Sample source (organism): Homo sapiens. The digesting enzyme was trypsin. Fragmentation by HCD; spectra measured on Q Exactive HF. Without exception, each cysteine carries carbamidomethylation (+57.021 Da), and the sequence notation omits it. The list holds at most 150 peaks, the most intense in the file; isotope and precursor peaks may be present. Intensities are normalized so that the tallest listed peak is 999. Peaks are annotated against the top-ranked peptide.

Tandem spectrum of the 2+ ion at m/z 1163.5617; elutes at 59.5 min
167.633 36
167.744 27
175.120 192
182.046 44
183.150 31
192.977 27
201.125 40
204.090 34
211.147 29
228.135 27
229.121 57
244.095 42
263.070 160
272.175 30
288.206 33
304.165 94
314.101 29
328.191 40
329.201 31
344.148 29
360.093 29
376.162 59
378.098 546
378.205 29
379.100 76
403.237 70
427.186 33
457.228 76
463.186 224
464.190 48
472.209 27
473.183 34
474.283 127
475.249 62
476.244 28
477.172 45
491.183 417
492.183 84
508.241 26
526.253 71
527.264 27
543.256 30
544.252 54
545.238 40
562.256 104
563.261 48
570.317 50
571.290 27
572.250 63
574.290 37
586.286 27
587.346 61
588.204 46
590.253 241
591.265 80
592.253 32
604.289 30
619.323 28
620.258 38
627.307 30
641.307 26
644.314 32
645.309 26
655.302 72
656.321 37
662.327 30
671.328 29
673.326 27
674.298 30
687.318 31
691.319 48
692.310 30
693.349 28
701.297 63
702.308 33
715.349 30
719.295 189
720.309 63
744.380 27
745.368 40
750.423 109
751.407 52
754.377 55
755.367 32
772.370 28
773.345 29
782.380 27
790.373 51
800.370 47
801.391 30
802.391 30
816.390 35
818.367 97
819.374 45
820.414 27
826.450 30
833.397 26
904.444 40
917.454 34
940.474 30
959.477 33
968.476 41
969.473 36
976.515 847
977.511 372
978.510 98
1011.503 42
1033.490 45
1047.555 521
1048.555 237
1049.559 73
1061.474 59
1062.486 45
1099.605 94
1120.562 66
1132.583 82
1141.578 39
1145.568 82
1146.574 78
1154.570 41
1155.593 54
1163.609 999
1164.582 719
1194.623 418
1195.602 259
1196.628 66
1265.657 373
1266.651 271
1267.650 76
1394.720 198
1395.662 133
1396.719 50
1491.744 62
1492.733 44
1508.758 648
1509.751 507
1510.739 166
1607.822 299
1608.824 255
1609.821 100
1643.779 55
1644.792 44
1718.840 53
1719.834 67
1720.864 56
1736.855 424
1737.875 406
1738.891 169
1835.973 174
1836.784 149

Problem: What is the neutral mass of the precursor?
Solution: A neutral mass of 2325.109 Da follows from (m/z − 1.00728) × 2.

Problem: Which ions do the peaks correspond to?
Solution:
y(8) 976.52
y(13) 1508.76
b(3) 378.10
y(9) 1047.56
y(13) isotope 1509.75
y(15) 1736.86
y(10) 1194.62
b(4) 491.18
y(11) 1265.66
y(8) isotope 977.51
y(14) 1607.82
y(11) isotope 1266.65
y(14) isotope 1608.82
b(5) 590.25
y(9) isotope 1048.56
a(4) 463.19
y(12) 1394.72
y(1) 175.12
b(6) 719.30
b(2) 263.07
y(6) 750.42
a(5) 562.26
y(14) 2nd isotope 1609.82
y(8) 2nd isotope 978.51
b(7) 818.37
y(2) 304.17
b(4) isotope 492.18
y(11) 2nd isotope 1267.65
b(3) isotope 379.10
y(9) 2nd isotope 1049.56
b(5)-CH4SO 526.25
y(3) 403.24
y(15)-NH3 1719.83
b(5)-H2O 572.25
b(6)-H2O 701.30
y(13)-NH3 1491.74
y(5) 587.35
int DL 229.12
y(15)-H2O 1718.84
a(7) 790.37
y(5)-NH3 570.32
a(5) isotope 563.26
a(4) isotope 464.19
b(7) isotope 819.37
int NE 244.10
precursor-H2O(2+) 1154.57
int DLV 328.19
int DL-CO 201.13
int PQ(deam)YLA 574.29
y(8)-NH3 959.48
b(4)-CH4SO 427.19
b(3)-CH4SO 314.10
b(3)-H2O 360.09
int EVNE 472.21

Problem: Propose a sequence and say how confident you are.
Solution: DM(ox)DLVEVNEAFAPQ(deam)YLAVER 0.95